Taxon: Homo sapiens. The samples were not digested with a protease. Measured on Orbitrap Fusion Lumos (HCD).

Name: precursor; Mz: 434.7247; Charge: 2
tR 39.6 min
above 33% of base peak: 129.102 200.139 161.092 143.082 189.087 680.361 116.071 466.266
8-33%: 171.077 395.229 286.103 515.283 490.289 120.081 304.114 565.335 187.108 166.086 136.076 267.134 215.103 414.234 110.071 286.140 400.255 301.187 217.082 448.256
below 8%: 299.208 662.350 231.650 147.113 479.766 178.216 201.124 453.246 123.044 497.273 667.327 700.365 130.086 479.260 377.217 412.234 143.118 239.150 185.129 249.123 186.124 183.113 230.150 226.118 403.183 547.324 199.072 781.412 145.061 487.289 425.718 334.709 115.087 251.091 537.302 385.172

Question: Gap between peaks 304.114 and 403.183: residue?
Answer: Measured gap 99.069 versus residue mass 99.068: a match to valine (V).

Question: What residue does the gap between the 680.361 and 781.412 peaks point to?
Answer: The difference is 101.051, which corresponds to threonine (T), residue mass 101.048.

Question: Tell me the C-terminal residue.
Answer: F = phenylalanine.

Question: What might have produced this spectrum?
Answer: STDVAKTF
Reliability: 99%
Could also be: nothing close

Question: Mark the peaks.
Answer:
120.081,imm(F)
161.092,a2
166.086,y1
171.077,b2-H2O
187.108,internal DV-CO
189.087,b2
199.072,internal TD-H2O
200.139,internal AK
215.103,internal DV
217.082,internal TD
230.150,internal KT
249.123,y2-H2O
267.134,y2
286.103,b3-H2O
286.140,internal DVA
299.208,internal VAK
301.187,internal AKT
304.114,b3
377.217,y3-H2O
385.172,b4-H2O
395.229,y3
400.255,internal VAKT
403.183,b4
414.234,internal DVAK
425.718,prec-H2O²⁺
448.256,y4-H2O
466.266,y4
547.324,y5-H2O
565.335,y5
662.350,y6-H2O
680.361,y6
781.412,y7

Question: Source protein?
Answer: Plastin-2 (LCP1, P13796), residues 83 to 90.